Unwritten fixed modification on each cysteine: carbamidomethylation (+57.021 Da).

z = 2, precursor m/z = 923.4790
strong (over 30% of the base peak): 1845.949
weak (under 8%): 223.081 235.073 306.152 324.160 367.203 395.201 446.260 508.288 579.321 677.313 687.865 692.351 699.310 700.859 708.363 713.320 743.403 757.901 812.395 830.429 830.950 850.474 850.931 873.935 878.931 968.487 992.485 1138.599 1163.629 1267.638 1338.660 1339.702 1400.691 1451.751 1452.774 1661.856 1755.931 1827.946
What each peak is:
- 508.288: b5
- 579.321: b6
- 708.363: b7
- 757.901: y13-H2O 2+
- 1138.599: y9
- 1267.638: y10
- 1338.660: y11
- 1661.856: y14
- 1845.949: precursor
Putative peptide: ALEPPAEDHRDEVVLR [0.90]
Chemical formula: C79H128N24O27 | Precursor error: +2.9 ppm | Explained intensity: 69% | Protein match: Rho GTPase-activating protein 23 (Arhgap23, Q69ZH9) | Species: Mus musculus | Precursor neutral mass: 1844.943 Da

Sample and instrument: Sample species: Mus musculus. Proteins were digested with trypsin. The mass spectrometer was timsTOF Pro. Note that fragments of known charge are reported as if singly charged.